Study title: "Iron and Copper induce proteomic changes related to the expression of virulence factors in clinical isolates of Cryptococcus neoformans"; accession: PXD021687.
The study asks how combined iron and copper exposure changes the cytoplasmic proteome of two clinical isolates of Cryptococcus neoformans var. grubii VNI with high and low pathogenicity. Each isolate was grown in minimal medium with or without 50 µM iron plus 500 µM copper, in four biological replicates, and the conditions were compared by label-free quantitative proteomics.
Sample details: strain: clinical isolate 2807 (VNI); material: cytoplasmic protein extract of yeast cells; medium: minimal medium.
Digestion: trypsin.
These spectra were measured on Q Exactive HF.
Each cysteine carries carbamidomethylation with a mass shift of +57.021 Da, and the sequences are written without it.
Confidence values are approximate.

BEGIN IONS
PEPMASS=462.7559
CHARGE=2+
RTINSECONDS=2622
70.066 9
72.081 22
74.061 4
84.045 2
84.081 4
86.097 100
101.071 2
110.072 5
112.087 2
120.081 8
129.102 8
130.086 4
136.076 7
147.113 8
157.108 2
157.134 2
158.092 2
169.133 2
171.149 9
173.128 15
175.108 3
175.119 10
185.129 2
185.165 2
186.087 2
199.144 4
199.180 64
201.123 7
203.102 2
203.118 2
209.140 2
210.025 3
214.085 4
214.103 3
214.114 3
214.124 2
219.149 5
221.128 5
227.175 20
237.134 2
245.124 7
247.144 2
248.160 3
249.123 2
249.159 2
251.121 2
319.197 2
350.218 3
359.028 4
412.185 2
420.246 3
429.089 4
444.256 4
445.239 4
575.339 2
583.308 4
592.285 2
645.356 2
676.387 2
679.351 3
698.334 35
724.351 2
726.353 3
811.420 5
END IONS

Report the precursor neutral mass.
923.497 Da, from (m/z − 1.00728) × 2.

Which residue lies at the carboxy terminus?
Lysine [K].

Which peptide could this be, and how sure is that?
LLDYTATK (0.99)

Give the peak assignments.
147.113 y1+; 248.160 y2+; 319.197 y3+; 420.246 y4+; 583.308 y5+; 698.334 y6+; 811.420 y7+; 227.175 b2+; 129.102 y1-H2O+; 130.086 y1-NH3+; 199.180 a2+; 74.061 imm(T); 84.081 imm(K-NH3); 86.097 imm(L/I); 136.076 imm(Y)

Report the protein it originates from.
Glucose and ribitol dehydrogenase (CNAG_00984, J9VLN0), residues 208 to 215.

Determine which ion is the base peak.
m/z: 86.097 | Ion: imm(L/I) | Description: the immonium ion of leucine or isoleucine

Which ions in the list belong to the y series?
y1, y2, y3, y4, y5, y6 and y7.

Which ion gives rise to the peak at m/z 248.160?
You are looking at y2+ at m/z 248.160, which corresponds to the last 2 residues (TK), charge 1+.